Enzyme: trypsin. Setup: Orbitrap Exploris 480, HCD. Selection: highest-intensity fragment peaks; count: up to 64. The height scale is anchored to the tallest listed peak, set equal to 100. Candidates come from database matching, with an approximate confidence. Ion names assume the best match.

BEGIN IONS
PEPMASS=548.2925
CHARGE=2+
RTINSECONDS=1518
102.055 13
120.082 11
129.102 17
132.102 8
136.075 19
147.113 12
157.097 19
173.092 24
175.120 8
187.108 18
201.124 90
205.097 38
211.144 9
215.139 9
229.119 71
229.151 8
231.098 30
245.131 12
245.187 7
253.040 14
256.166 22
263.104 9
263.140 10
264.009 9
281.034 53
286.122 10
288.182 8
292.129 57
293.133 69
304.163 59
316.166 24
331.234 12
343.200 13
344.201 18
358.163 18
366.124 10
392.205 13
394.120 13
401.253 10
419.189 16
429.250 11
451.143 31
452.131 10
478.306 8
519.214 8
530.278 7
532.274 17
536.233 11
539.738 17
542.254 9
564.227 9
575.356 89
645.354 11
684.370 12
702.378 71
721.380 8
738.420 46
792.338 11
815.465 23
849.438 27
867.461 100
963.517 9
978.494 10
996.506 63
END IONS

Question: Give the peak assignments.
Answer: 147.11 = y1 +K; 331.23 = y3 +AI; 478.31 = y4 +F; 575.36 = y5 +P; 288.18 = y5(2+); 738.42 = y6 +Y; 867.46 = y7 +E; 996.51 = y8 +E; 229.12 = b2 +VE; 358.16 = b3 +E; 129.10 = y1-H2O; 978.49 = y8-H2O; 201.12 = a2; 316.17 = internal PFA; 429.25 = internal PFAI; 102.06 = E immonium; 120.08 = F immonium; 136.08 = Y immonium

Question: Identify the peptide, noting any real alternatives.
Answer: VEEYPFAIK (0.99)

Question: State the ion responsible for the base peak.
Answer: The peak at m/z 867.461 is y7: the last 7 residues (EYPFAIK), charge 1+.

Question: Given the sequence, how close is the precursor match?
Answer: Expected m/z 548.2897; deviation +5.1 ppm.

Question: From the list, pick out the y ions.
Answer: y1, y3, y4, y5, y6, y7 and y8.

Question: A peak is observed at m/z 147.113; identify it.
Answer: Peak at m/z 147.113, assigned y1: the last residue (K), charge 1+.